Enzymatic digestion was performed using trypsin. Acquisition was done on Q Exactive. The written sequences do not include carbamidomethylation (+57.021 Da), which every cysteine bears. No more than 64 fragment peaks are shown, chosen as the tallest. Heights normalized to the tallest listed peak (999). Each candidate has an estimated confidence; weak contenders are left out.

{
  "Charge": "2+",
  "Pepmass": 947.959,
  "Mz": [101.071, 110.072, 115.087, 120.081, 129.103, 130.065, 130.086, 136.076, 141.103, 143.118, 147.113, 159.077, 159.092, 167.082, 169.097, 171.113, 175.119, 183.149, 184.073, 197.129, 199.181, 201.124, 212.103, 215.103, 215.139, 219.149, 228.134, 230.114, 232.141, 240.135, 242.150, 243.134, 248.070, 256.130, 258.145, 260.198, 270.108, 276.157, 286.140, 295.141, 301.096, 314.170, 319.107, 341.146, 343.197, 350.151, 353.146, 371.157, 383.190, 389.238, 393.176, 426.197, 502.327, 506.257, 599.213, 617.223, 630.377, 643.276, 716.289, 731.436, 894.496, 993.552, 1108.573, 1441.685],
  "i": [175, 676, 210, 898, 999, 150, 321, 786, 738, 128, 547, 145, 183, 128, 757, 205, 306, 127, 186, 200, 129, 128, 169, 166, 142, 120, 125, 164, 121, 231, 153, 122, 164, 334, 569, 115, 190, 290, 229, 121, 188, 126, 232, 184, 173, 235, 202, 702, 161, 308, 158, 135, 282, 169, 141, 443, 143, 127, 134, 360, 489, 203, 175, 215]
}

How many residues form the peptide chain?
It contains 17 residues.

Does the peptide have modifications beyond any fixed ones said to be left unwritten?
No reportable modification.

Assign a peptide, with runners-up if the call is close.
GDLPASDMDVYTQLIEK
Assignment confidence: 98%

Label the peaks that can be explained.
129.10 is y(1)-H2O | 136.08 is Imm-Y | 371.16 is int(PASD) | 258.15 is a(3) | 147.11 is y(1) | 894.50 is y(7) | 617.22 is int(PASDMD) | 731.44 is y(6) | 256.13 is int(PAS) | 130.09 is y(1)-NH3 | 389.24 is y(3) | 276.16 is y(2) | 502.33 is y(4) | 286.14 is b(3) | 1441.69 is y(12) | 993.55 is y(8) | 101.07 is Imm-Q | 1108.57 is y(9) | 343.20 is int(TQL) | 506.26 is int(YTQL) | 383.19 is b(4) | 393.18 is int(YTQ) | 630.38 is y(5)